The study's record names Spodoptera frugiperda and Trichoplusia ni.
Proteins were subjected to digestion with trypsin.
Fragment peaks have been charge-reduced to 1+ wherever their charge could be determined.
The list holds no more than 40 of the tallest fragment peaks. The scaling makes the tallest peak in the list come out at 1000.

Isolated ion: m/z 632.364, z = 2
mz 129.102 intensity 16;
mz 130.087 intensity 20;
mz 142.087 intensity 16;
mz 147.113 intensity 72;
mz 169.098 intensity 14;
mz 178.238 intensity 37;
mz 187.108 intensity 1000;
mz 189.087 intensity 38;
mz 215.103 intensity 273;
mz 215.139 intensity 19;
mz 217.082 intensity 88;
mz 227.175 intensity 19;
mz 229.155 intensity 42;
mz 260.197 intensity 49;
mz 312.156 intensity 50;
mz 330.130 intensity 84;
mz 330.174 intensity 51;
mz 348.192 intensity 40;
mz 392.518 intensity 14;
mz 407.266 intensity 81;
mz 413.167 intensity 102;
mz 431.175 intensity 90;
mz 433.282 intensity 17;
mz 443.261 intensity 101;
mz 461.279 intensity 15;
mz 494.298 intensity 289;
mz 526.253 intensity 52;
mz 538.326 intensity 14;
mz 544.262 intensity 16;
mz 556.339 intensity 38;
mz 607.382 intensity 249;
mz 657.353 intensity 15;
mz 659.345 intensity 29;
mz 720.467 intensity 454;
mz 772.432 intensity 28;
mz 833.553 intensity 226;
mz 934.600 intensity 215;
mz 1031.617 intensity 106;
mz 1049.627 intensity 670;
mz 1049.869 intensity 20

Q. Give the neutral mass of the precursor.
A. 1262.713 Da, found by subtracting 1.00728 from the m/z and multiplying the difference by 2.

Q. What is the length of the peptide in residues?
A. 11 residues in total.

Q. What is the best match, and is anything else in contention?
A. DVDTLLLSFIK
Chance of being right: 99%

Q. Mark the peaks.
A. y1+ 147.11; y2+ 260.20; y3+ 407.27; y4+ 494.30; y5+ 607.38; y6+ 720.47; y7+ 833.55; y8+ 934.60; y9+ 1049.63; b2+ 215.10; b3+ 330.13; b4+ 431.18; b5+ 544.26; y1-H2O+ 129.10; y1-NH3+ 130.09; y9-H2O+ 1031.62; b4-H2O+ 413.17; b5-H2O+ 526.25; a2+ 187.11; int. DT-CO 189.09; int. TL 215.14; int. DT 217.08; int. LL 227.18; int. LSF 348.19; int. LLSF 461.28

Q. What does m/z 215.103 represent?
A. The signal at m/z 215.103 is annotated b2+: the first 2 residues (DV), charge 1+.

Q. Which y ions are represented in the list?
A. y1, y2, y3, y4, y5, y6, y7, y8 and y9.

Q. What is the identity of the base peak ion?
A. mz=187.108; ion=a2+; description=the first 2 residues (DV), charge 1+, minus CO

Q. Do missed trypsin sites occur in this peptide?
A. None present.